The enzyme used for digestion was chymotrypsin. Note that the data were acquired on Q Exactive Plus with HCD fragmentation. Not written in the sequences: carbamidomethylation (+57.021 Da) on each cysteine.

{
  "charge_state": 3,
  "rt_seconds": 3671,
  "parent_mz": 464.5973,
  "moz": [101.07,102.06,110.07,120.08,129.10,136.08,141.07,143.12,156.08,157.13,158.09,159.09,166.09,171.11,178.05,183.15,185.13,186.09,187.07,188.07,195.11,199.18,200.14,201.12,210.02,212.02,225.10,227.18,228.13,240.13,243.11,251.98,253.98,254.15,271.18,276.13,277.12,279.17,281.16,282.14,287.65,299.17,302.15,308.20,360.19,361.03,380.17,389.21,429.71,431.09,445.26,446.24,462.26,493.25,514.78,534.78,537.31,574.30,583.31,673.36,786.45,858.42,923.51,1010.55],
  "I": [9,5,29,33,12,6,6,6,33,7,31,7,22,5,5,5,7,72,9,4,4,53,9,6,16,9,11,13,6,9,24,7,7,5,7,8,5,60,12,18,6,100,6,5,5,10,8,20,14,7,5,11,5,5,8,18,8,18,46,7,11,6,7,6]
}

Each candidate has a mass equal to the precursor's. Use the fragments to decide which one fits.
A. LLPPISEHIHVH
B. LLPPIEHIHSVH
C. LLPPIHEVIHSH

Option C, LLPPIHEVIHSH. Ion matches (b and y): 6 for A, 6 for B and 9 for C.

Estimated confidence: 0.99
Annotation:
m/z 102.06: imm E
m/z 110.07: imm H
m/z 156.08: y1
m/z 199.18: a2
m/z 225.10: y2-H2O
m/z 227.18: b2
m/z 243.11: y2
m/z 308.20: internal-LPP
m/z 380.17: y3
m/z 389.21: y10+++
m/z 429.71: y7++
m/z 445.26: internal-PPIH
m/z 493.25: y4
m/z 534.78: y9++
m/z 583.31: y10++
m/z 673.36: internal-PPIHEV
m/z 858.42: y7